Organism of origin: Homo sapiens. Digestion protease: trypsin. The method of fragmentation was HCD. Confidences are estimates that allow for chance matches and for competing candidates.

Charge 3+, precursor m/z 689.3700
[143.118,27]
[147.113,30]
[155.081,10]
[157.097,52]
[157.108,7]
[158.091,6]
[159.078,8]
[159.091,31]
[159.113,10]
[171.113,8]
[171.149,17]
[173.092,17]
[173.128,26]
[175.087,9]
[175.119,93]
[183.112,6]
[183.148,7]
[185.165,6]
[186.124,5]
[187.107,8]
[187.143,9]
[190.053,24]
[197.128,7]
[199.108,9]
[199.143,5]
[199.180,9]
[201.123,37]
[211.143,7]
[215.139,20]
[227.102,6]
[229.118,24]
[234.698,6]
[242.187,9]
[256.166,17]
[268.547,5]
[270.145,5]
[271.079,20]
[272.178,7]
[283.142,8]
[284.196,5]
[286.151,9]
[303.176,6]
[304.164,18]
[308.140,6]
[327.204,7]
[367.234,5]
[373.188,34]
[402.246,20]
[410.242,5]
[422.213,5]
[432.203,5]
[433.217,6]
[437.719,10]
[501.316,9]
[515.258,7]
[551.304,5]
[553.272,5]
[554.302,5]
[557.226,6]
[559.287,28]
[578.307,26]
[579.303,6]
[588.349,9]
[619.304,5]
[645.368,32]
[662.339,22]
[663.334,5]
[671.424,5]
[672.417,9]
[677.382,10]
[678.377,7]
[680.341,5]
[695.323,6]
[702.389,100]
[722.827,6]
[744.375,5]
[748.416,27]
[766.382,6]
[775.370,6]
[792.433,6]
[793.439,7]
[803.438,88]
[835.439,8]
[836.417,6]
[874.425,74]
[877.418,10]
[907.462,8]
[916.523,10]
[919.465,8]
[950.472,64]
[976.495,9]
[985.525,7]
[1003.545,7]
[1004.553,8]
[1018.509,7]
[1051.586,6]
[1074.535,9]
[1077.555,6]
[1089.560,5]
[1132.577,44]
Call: (carb)-LVANHVASDISLTGGSVVQR, probability 99%
Modified residues: carbamylation on the N-terminus
Calculated monoisotopic mass: 2065.0916 Da
Precursor mass error: -1.7 ppm
Share of listed intensity explained: 58%
Backbone bonds with an ion: 18 of 19
Source protein: Protein sel-1 homolog 1 (SEL1L, Q9UBV2)
Location: 320-339
Measured neutral mass: 2065.088 Da
Fragment assignments: 175.119: y1, 303.176: y2, 402.246: y3, 501.316: y4, 588.349: y5, 645.368: y6, 702.389: y7, 803.438: y8, 916.523: y9, 1003.545: y10, 157.097: b1, 256.166: b2, 327.204: b3, 578.307: b5, 677.382: b6, 748.416: b7, 835.439: b8, 950.472: b9, 157.108: y1-H2O, 158.091: y1-NH3, 286.151: y2-NH3, 1132.577: b11-H2O, 143.118: internal-VA-CO, 159.078: internal-AS, 159.113: internal-SV-CO, 171.113: internal-VA, 171.149: internal-VV-CO, 173.128: internal-IS-CO, 183.112: internal-IS-H2O, 187.107: internal-SV, 187.143: internal-LT-CO, 197.128: internal-LT-H2O, 199.143: internal-VV, 201.123: internal-IS, 215.139: internal-LT, 229.118: internal-DI, 422.213: internal-VANH, 1004.553: y10+i